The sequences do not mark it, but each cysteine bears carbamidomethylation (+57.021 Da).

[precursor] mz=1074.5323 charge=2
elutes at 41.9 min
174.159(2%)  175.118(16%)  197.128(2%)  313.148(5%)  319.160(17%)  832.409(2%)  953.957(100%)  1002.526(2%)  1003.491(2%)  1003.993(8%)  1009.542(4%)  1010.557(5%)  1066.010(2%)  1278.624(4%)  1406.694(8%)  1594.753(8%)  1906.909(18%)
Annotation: 197.128 int(VP) | 313.148 int(PSGA) | 319.160 y3 | 832.409 y7 | 953.957 y19(2+) | 1002.526 y9 | 1003.491 y20(2+) | 1066.010 prec-NH3(2+) | 1278.624 y11 | 1406.694 y13 | 1594.753 y15 | 1906.909 y19
Proposed peptide: AAVPSGASTGAFEAVELRDGDK [90%]
Modifications: none | Precursor error: +0.3 ppm | Share of listed intensity explained: 83% | Bonds covered: 8 of 21

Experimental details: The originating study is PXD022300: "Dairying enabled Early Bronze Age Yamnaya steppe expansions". Sample conditions: organism: Homo sapiens; material: dental calculus (ancient). Protease for the digest: trypsin. The mass spectrometer was Q Exactive HF.